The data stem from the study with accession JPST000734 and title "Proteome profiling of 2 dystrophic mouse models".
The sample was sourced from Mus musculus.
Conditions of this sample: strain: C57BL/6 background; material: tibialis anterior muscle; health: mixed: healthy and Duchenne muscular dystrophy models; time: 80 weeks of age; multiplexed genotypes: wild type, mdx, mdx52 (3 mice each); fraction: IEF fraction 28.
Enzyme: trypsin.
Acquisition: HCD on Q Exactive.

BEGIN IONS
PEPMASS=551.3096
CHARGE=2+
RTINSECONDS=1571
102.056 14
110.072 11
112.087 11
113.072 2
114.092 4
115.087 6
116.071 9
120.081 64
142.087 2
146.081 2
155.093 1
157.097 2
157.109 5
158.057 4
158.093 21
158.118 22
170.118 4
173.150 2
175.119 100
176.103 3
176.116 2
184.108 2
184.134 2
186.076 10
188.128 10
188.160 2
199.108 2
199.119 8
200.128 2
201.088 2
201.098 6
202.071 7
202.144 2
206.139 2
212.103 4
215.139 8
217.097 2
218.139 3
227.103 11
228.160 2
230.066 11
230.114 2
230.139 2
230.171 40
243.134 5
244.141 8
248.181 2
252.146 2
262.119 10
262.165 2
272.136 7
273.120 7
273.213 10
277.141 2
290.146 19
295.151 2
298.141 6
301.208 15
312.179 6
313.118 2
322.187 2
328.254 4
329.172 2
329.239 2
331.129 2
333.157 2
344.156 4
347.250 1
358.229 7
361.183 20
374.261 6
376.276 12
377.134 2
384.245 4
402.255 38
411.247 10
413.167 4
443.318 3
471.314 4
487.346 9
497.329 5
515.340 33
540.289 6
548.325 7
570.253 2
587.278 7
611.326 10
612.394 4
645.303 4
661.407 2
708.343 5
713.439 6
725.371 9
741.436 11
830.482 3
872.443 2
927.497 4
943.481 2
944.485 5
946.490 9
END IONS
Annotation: y1 +R (175.119); y2 +D (290.146); y3 +A (361.183); y5 +PE (587.278); b1 +[TMT6plex]-A (301.208); b2 +T (402.255); b3 +L (515.340); b4 +P (612.394); b5 +E (741.436); b7 +AD (927.497); y1-H2O (157.109); y1-NH3 (158.093); y2-H2O (272.136); y2-NH3 (273.120); y3-NH3 (344.156); y5-NH3 (570.253); b2-H2O (384.245); b3-H2O (497.329); a1 (273.213); a2 (374.261); a3 (487.346); a5 (713.439); int PE-CO (199.108); int EA (201.088); int TL (215.139); int PE (227.103); int PEA (298.141); int PEAD (413.167); immonium E (102.056); immonium R-NH3 (112.087); cleaved tag (230.171)
Matches:
1. [TMT6plex]-ATLPEADR (0.99)
Calculated monoisotopic mass: 1100.6029 Da
Precursor mass error: +1.6 ppm
Intensity explained: 54%
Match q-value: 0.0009
Taxon: Mus musculus
Order not shown by the fragments: none